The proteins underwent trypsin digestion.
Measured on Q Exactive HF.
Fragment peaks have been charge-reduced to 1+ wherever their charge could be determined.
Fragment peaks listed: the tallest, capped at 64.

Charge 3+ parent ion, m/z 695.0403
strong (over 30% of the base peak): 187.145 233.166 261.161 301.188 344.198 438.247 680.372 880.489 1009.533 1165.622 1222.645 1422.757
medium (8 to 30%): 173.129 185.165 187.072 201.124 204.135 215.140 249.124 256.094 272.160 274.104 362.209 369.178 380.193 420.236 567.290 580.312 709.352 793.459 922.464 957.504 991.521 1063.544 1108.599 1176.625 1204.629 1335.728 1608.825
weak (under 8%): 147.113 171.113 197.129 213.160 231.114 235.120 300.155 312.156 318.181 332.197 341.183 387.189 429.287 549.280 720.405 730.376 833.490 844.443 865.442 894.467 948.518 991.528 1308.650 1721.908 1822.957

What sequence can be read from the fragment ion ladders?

Precursor record: m/z 695.0403 | charge 3+ | neutral mass 2082.099 Da.

y series, C-terminal residue first, counted from water plus a proton (19.018):
y1 147.113: +128.095 = K
y2 204.135: +57.022 = G
y3 301.188: +97.053 = P
y4 438.247: +137.059 = H
y5 567.290: +129.043 = E
y6 680.372: +113.082 = L/I
y7 793.459: +113.087 = L/I
y8 880.489: +87.030 = S
y9 1009.533: +129.044 = E
y10 1108.599: +99.066 = V
y11 1165.622: +57.023 = G
y12 1222.645: +57.023 = G
y13 1335.728: +113.083 = L/I
y14 1422.757: +87.029 = S
y ion 1608.825: +186.068 = a gap that may be W, or A + D, or E + G (this step gives no order)
y ion 1721.908: +113.083 = L/I
y ion 1822.957: +101.049 = T
From the last y ion up to MH+: 260.15 = a gap that may be F + L/I (this step gives no order)

b ions read from the N-terminal end; the starting point is a proton (1.007):
b2 261.161: +260.154 = a gap that may be F + L/I (this step gives no order)
b3 362.209: +101.048 = T

Putting the steps together: [260.154 Da]TL[186.068 Da]SLGGVESLLEHPGK. This is not a full sequence. I and L are not distinguished.

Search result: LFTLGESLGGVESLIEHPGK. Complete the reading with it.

260.154: LF, 260.152 by calculation
186.068: GE, 186.064 by calculation
Its calculated mass is 2082.100 Da, and the precursor gives 2082.099.

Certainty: 99%
Fragment ions:
- y12, 1222.65
- a2, 233.17
- y3, 301.19
- y9, 1009.53
- b2, 261.16
- y8, 880.49
- y6, 680.37
- y11, 1165.62
- y14, 1422.76
- int TL-CO, 187.15
- y4, 438.25
- b3-H2O, 344.20
- y5, 567.29
- y16, 1608.83
- b3, 362.21
- y13, 1335.73
- int GES, 274.10
- y7, 793.46
- y4-H2O, 420.24
- y9-H2O, 991.52
- int TL, 215.14
- b10-H2O, 957.50
- int GE, 187.07
- int GES-H2O, 256.09
- y10, 1108.60
- int SL, 201.12
- int SL-CO, 173.13
- int TLG, 272.16
- int IEH, 380.19
- int FT, 249.12
- y2, 204.14
- y12-H2O, 1204.63
- int HP, 235.12
- int FT-H2O, 231.11
- b7-H2O, 730.38
- y18, 1822.96
- y17, 1721.91
- int LG, 171.11
- y5-H2O, 549.28
- y1, 147.11
- int LGES, 387.19
- int LGE, 300.16
- int TL-H2O, 197.13